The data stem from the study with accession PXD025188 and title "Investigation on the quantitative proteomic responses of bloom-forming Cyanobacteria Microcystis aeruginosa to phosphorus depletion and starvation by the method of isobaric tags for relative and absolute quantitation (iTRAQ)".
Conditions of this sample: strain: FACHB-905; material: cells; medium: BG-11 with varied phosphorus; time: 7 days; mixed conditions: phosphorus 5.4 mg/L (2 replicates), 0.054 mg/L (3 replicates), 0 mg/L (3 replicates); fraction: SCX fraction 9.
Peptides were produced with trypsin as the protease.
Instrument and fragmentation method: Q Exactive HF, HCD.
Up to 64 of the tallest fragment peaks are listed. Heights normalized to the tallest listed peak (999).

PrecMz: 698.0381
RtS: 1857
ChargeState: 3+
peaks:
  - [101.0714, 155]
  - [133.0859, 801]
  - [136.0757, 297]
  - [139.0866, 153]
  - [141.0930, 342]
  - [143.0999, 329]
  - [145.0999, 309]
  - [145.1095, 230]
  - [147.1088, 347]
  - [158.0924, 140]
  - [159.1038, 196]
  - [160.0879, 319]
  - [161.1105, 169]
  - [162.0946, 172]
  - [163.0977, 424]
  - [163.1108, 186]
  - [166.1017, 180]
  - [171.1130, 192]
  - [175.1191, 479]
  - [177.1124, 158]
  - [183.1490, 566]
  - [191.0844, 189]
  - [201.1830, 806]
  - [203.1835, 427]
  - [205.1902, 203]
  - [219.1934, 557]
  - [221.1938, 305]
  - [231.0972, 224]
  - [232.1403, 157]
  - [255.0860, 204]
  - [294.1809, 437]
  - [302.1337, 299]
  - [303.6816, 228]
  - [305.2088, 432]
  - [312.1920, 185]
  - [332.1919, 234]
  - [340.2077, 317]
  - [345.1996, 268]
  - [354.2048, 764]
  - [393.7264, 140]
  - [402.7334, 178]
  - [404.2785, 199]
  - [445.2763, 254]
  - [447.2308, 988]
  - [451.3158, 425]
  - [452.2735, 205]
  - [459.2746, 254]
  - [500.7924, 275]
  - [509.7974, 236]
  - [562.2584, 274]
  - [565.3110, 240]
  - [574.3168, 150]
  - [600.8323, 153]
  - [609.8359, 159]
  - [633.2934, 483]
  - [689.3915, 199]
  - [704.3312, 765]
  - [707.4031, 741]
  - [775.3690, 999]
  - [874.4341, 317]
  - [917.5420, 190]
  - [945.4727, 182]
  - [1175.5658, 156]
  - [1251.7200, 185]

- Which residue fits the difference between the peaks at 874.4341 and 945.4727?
  The residue matching the gap of 71.0386 is alanine (A), residue mass 71.0371.

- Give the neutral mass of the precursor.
  (m/z − 1.00728) × 3 = 2091.092 Da.

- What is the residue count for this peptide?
  17 residues long.

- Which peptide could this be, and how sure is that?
  [+42.0106]-MK[+304.2054]TPLTEAVAAADSQGR
Reliability: 99%

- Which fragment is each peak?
  101.0714 -> imm(Q), 158.0924 -> y1-NH3, 171.1130 -> internal-AV, 175.1191 -> y1, 231.0972 -> internal-TE, 232.1403 -> y2, 294.1809 -> internal-TPL-H2O, 302.1337 -> internal-TEA, 303.6816 -> b2(2+), 312.1920 -> internal-TPL, 345.1996 -> b3-H2O(2+), 354.2048 -> b3(2+), 393.7264 -> b4-H2O(2+), 402.7334 -> b4(2+), 447.2308 -> y4, 459.2746 -> b5(2+), 500.7924 -> b6-H2O(2+), 509.7974 -> b6(2+), 562.2584 -> y5, 565.3110 -> b7-H2O(2+), 574.3168 -> b7(2+), 600.8323 -> b8-H2O(2+), 609.8359 -> b8(2+), 633.2934 -> y6, 689.3915 -> b3-H2O, 704.3312 -> y7, 707.4031 -> b3, 775.3690 -> y8, 874.4341 -> y9, 917.5420 -> b5, 945.4727 -> y10, 1175.5658 -> y12

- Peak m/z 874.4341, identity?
  The peak at m/z 874.4341 is assigned to y9, which represents the last 9 residues (VAAADSQGR), charge 1+.

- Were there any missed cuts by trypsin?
  Yes, 1; the enzyme did not cut after K2.

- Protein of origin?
  Phycocyanin alpha subunit (cpcA1, B0JHB6), residues 1 to 17.